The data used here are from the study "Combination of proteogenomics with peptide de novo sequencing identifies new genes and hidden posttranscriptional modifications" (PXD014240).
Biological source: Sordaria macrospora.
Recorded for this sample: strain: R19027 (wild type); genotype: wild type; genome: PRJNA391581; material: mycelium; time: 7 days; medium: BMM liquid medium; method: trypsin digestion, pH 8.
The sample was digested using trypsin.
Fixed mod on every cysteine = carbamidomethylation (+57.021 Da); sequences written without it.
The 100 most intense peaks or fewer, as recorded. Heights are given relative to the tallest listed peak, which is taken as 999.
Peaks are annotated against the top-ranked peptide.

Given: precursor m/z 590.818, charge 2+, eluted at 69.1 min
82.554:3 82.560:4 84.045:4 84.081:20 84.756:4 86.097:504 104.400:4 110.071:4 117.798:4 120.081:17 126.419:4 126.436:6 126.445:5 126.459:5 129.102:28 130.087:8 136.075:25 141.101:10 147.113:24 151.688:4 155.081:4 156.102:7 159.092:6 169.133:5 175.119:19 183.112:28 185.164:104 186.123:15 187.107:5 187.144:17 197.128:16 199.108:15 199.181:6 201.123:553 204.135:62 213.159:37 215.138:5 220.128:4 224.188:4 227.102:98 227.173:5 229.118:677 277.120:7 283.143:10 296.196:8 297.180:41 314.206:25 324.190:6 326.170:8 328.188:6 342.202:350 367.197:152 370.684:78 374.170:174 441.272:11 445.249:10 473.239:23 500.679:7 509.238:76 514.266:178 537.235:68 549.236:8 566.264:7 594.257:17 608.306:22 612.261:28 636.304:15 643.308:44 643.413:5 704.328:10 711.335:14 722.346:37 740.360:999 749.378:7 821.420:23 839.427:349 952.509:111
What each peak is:
147.11	y1 +K
204.14	y2 +G
367.20	y3 +Y
514.27	y4 +F
643.31	y5 +E
740.36	y6 +P
370.68	y6^2
839.43	y7 +V
952.51	y8 +I
229.12	b2 +DL
342.20	b3 +I
441.27	b4 +V
129.10	y1-H2O
130.09	y1-NH3
186.12	y2-H2O
187.11	y2-NH3
722.35	y6-H2O
821.42	y7-H2O
324.19	b3-H2O
201.12	a2
314.21	a3
169.13	int VP-CO
185.16	int IV-CO
197.13	int VP
199.11	int PE-CO
199.18	int LI-CO
213.16	int IV
227.10	int PE
227.17	int LI
277.12	int EF
326.17	int VPE
374.17	int PEF
473.24	int VPEF
537.24	int PEFY
594.26	int PEFYG
84.05	immonium E-H2O
84.08	immonium K-NH3
86.10	immonium L/I
120.08	immonium F
136.08	immonium Y
Peptide: DLIVPEFYGK
Match probability: 0.99
PTMs: none
Calculated mass: 1179.6176 Da
Share of listed intensity explained: 92%
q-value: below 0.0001
Protein's organism: Sordaria macrospora
Order not fixed by the main ion series: D1-L2